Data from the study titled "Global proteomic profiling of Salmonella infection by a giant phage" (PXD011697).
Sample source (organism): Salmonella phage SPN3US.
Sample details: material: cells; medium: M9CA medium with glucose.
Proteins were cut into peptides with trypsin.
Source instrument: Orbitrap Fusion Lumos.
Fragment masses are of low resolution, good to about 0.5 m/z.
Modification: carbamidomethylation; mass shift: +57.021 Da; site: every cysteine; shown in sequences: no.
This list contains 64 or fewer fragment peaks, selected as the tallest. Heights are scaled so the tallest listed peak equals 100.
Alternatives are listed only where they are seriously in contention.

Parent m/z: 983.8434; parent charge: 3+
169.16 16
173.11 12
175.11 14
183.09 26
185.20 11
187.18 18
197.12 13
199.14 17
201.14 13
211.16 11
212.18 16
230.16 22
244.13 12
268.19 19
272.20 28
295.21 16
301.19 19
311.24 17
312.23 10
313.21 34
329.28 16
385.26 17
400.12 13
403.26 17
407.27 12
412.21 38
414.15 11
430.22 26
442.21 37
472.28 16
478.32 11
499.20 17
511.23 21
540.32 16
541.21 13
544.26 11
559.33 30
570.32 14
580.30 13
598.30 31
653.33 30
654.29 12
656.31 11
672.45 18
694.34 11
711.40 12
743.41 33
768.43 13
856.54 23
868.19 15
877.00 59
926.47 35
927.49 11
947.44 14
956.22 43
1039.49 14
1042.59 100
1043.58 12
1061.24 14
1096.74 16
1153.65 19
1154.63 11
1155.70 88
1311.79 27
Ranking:
1. VTQTVNDAPLPVAFETLNLSADLHNNR - 99%
Formula: C128H205N37O43 | Bonds covered: 11 of 26 | Stretches of unproven order: V1-T2, V5-D7, P9-L17, N18-A21
Explained peaks:
169.16 16 unknown
173.11 12 a2
175.11 14 y1
183.09 26 b2-H2O
185.20 11 unknown
187.18 18 unknown
197.12 13 unknown
199.14 17 unknown
201.14 13 b2
211.16 11 unknown
212.18 16 unknown
230.16 22 unknown
244.13 12 unknown
268.19 19 unknown
272.20 28 y2-NH3
295.21 16 unknown
301.19 19 a3
311.24 17 b3-H2O
312.23 10 unknown
313.21 34 unknown
329.28 16 b3
385.26 17 unknown
400.12 13 unknown
403.26 17 y3
407.27 12 unknown
412.21 38 b4-H2O
414.15 11 unknown
430.22 26 b4
442.21 37 unknown
472.28 16 unknown
478.32 11 unknown
499.20 17 unknown
511.23 21 unknown
540.32 16 y4
541.21 13 unknown
544.26 11 unknown
559.33 30 unknown
570.32 14 unknown
580.30 13 unknown
598.30 31 unknown
653.33 30 y5
654.29 12 y5 iso1
656.31 11 unknown
672.45 18 unknown
694.34 11 unknown
711.40 12 unknown
743.41 33 unknown
768.43 13 y6
856.54 23 unknown
868.19 15 unknown
877.00 59 unknown
926.47 35 y8 or b9
927.49 11 unknown
947.44 14 unknown
956.22 43 y17++ or b18++
1039.49 14 y9 or b10
1042.59 100 unknown
1043.58 12 unknown
1061.24 14 y19++
1096.74 16 y20++
1153.65 19 y10
1154.63 11 y10 iso1
1155.70 88 unknown
1311.79 27 unknown